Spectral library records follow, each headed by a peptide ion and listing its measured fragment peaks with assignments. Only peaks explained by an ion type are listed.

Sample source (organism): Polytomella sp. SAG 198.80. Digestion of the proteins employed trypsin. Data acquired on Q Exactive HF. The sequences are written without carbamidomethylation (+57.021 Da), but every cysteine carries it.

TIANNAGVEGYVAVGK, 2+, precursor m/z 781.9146
129.103	3	y1-H2O+
147.113	2	y1+
187.144	24	a2+
204.135	11	y2+
215.139	11	b2+
228.135	2	internal-AGV
229.094	2	internal-NN
243.109	2	internal-NAG
268.167	2	b3-H2O+
286.176	3	b3+
300.130	8	internal-ANN
303.204	9	y3+
342.175	3	internal-NAGV
350.135	3	internal-EGY
371.167	4	internal-ANNA
374.241	22	y4+
391.197	3	internal-GYVA
400.221	2	b4+
449.205	3	internal-VEGY
473.310	9	y5+
497.236	7	b5-NH3+
514.256	3	b5+
568.273	7	b6-NH3+
585.305	2	b6+
636.371	5	y6+
693.394	32	y7+
724.360	6	b8-NH3+
804.423	7	y8-H2O+
822.435	47	y8+
978.525	100	y10+
1049.561	47	y11+
1163.601	27	y12+
1348.679	36	y14+
Match confidence: 0.99

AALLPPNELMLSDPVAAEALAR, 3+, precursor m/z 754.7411
169.134	2	internal-PV-CO
175.119	2	y1+
183.112	1	internal-LS-H2O
183.149	3	internal-LP-CO
197.128	2	internal-PV
201.124	2	internal-LS
211.143	4	internal-LP
246.155	1	y2+
256.166	10	b3+
268.165	2	internal-PVA
430.275	3	y4+
438.198	4	internal-PPNE
449.260	6	y9++
454.226	3	internal-PNEL
551.284	10	internal-PPNEL
630.353	12	y6+
682.320	8	internal-PPNELM
701.391	43	y7+
800.460	8	y8+
897.514	100	y9+
947.488	45	y18++
1012.539	17	y10+
1099.566	36	y11+
1212.652	14	y12+
Match confidence: 0.99

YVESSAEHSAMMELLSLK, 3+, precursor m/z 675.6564
102.055	3	imm E
110.071	7	imm H
129.102	11	y1-H2O+
130.086	6	y1-NH3+
136.075	46	imm Y
147.112	15	y1+
235.143	61	a2+
245.125	3	b2-H2O+
260.195	9	y2+
263.137	9	b2+
314.207	3	internal-LLS
347.225	16	y3+
392.128	4	internal-MME
460.310	11	y4+
505.213	7	internal-MMEL
573.396	10	y5+
621.315	20	y11-H2O++
630.317	42	y11++
773.881	22	y14++
817.398	42	y15++
873.415	26	y16-NH3++
881.920	58	y16++
1035.560	51	y9+
1122.584	100	y10+
Match confidence: 0.99

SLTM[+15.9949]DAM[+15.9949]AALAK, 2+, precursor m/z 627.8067
129.102	5	y1-H2O+
130.086	3	y1-NH3+
147.113	6	y1+
173.128	27	a2+
201.123	13	b2+
218.150	10	y2+
256.165	2	internal-AAL
284.159	5	b3-H2O+
302.171	6	b3+
331.234	9	y3+
334.106	4	internal-M[+15.9949]DA
361.155	1	internal-AM[+15.9949]AA
364.116	7	internal-TM[+15.9949]D
402.271	8	y4+
405.140	4	internal-DAM[+15.9949]A
435.152	4	internal-TM[+15.9949]DA
445.225	6	y9-CH4SO++
473.305	15	y5+
477.229	2	y9++
495.748	15	y10-CH4SO++
527.749	3	y10++
556.340	16	y6-CH4SO+
620.339	15	y6+
691.383	22	y7+
742.411	61	y8-CH4SO+
806.405	100	y8+
889.443	49	y9-CH4SO+
990.496	50	y10-CH4SO+
Match confidence: 0.99

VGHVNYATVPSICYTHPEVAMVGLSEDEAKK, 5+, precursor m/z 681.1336
129.102	3	a2+
185.092	3	internal-PS
294.154	5	b3+
393.224	4	b4+
397.205	3	internal-PEVA
403.696	4	y7++
412.704	10	b8-H2O++
462.239	3	b9-H2O++
475.288	4	y4+
489.245	3	b5-H2O+
507.267	9	b5+
528.244	2	internal-PEVAM
562.208	3	internal-CYTH
563.291	2	b11++
590.311	10	y5+
630.304	3	y12-H2O++
639.313	3	y12++
653.293	4	b6-NH3+
670.328	22	b6+
719.357	15	y6+
741.362	19	b7+
753.366	7	y14++
788.383	7	y7-H2O+
801.900	11	y15++
806.386	60	y7+
821.056	28	y22+++
824.402	86	b8-H2O+
842.409	40	b8+
870.446	11	y16++
919.475	18	y8+
923.462	17	b9-H2O+
941.477	11	b9+
976.490	100	y9+
1082.494	36	y19++
1182.548	34	y21++
1206.592	22	y11+
1277.621	17	y12+
1602.797	55	y15+
Match confidence: 0.99